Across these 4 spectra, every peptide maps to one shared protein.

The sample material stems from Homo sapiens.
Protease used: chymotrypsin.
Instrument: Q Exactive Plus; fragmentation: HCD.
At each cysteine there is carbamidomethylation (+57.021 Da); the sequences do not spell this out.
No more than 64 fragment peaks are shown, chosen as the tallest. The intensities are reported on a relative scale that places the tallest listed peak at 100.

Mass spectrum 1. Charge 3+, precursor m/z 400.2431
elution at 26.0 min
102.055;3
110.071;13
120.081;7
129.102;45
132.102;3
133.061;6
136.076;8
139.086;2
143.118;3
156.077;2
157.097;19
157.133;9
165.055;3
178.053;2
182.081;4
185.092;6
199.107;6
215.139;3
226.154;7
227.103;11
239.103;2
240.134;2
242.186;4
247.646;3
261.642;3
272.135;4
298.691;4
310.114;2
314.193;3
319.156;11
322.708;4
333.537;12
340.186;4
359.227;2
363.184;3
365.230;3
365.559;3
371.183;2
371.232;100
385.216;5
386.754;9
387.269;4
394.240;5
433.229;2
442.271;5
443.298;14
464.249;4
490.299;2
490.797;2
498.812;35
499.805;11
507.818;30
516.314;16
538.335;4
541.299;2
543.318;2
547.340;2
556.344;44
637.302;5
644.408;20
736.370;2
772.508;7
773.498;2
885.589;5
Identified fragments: 102.06: E immonium, 132.10: y1, 157.10: a2, 185.09: b2, 314.19: y5-17(2+), 322.71: y5(2+), 340.19: internal PEL, 371.23: y9(3+), 385.22: internal ERV, 386.75: y6(2+), 387.27: y3, 394.24: precursor-18(3+), 443.30: y7(2+), 498.81: y8-18(2+), 507.82: y8(2+), 516.31: y4, 547.34: y9-18(2+), 556.34: y9(2+), 644.41: y5, 772.51: y6, 885.59: y7
Hits:
* SPELKKERVL (prob. 99%)

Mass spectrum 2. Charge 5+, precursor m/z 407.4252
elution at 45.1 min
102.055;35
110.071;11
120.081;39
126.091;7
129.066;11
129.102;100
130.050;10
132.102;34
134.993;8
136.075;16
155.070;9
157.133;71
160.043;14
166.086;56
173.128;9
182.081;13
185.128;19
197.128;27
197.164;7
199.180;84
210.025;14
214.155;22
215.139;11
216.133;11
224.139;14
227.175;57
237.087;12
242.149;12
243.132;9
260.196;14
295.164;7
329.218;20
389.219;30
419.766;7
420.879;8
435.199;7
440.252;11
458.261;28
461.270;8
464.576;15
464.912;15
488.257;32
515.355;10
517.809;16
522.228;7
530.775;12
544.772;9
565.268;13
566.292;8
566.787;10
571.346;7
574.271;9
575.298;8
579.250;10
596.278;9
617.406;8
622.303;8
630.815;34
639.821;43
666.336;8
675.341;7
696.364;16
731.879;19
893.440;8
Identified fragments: 102.06: E immonium, 132.10: y1, 216.13: b2, 260.20: y2, 329.22: b3, 440.25: b4-18, 458.26: b4, 464.58: y11(3+), 464.91: y11(3+)+i, 488.26: y12(3+), 566.29: y9-18(2+), 566.79: y9-17(2+), 571.35: b5, 575.30: y9(2+), 630.82: y10-18(2+), 639.82: y10(2+), 696.36: y11(2+), 731.88: y12(2+), 893.44: y7
Hits:
* KSLEIAIEQKKEECSKL (prob. 99%)

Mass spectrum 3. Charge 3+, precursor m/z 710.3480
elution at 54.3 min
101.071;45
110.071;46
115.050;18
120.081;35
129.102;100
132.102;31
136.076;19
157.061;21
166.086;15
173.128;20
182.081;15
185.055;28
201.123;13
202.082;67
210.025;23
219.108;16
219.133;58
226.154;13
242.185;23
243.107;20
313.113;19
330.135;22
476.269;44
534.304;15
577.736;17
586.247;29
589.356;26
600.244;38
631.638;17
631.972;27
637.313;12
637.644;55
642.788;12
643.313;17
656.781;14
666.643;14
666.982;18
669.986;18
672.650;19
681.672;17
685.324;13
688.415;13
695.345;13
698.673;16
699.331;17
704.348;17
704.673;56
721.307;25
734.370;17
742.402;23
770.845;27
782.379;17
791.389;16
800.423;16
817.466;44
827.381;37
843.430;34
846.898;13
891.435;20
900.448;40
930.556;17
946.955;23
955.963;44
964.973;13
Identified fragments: 101.07: Q immonium, 110.07: H immonium, 132.10: y1, 185.06: b2-17, 201.12: y2-18, 202.08: b2, 219.13: y2, 242.19: internal LK, 243.11: internal NQ, 313.11: b3-17, 330.14: b3, 476.27: y4, 534.30: y9(2+), 589.36: y5, 600.24: b10(2+), 656.78: b11(2+), 688.42: y6, 704.35: precursor-18(3+), 704.67: precursor-17(3+), 721.31: b12(2+), 742.40: y12(2+), 770.85: b13(2+), 791.39: y13-17(2+), 817.47: y7, 827.38: b14(2+), 843.43: y14(2+), 891.44: b15(2+), 900.45: y15(2+), 930.56: y8, 946.96: b16-18(2+), 955.96: b16(2+)
Hits:
* SNQNSDCKQHIEVLKESL (prob. 99%)

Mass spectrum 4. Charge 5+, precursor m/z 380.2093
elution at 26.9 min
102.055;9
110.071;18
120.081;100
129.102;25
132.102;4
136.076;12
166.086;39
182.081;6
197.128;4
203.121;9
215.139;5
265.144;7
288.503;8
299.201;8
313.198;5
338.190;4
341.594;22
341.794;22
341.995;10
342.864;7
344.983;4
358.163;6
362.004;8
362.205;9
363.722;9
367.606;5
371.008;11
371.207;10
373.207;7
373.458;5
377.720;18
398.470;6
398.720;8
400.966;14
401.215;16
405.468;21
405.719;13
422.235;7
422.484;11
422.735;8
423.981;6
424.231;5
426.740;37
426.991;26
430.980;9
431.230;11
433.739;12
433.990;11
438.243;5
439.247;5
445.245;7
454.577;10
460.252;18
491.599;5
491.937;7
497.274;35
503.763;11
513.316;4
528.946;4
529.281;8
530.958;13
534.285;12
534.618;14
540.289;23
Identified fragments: 102.06: E immonium, 110.07: H immonium, 120.08: F immonium, 166.09: y1, 313.20: b5(2+), 377.72: b6(2+), 454.58: b11(3+), 497.27: b12(3+), 503.76: b8(2+), 528.95: y13(3+), 540.29: b13(3+)
Hits:
* RRLQAEHDRQAKELF (prob. 99%)

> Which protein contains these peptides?
ERC protein 2 (ERC2, O15083).

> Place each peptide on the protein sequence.
SPELKKERVL (187-196), RRLQAEHDRQAKELF (264-278), SNQNSDCKQHIEVLKESL (461-478), KSLEIAIEQKKEECSKL (665-681).

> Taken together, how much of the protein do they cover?
Covered residues: 60/957 (6%).